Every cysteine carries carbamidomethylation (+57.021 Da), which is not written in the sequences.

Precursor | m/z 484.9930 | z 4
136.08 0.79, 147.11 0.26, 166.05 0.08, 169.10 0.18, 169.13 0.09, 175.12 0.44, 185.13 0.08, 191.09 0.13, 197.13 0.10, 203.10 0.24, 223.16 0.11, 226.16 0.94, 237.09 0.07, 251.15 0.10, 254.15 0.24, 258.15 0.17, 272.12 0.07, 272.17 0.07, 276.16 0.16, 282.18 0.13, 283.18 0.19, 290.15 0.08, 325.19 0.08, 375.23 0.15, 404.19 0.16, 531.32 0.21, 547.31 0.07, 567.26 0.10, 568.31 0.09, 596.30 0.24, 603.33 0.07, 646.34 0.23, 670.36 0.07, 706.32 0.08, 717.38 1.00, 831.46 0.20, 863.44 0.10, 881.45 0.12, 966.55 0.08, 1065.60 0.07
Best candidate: AKEQVTHSLVYNYNDR (90%)
Theoretical neutral mass: 1935.9439 Da
Backbone bonds with an ion: 6 of 15
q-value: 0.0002
Order taken from the database: A1-S8, L9-V10, Y11-N12
Assigned peaks:
y1: 175.12
y2: 290.15
y3: 404.19
y4: 567.26
b8: 881.45
b10 2+: 547.31
b8-H2O: 863.44
imm. Y: 136.08

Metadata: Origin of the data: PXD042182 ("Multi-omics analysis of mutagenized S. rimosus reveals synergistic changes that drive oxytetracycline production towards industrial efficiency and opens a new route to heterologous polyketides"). Sample organism: Streptomyces rimosus subsp. rimosus. Sample conditions: material: cells. The sample was digested using trypsin. MS instrument: Q Exactive HF. Peaks come from MaxQuant's processed lists, in which most multiply charged fragments are given as 1+.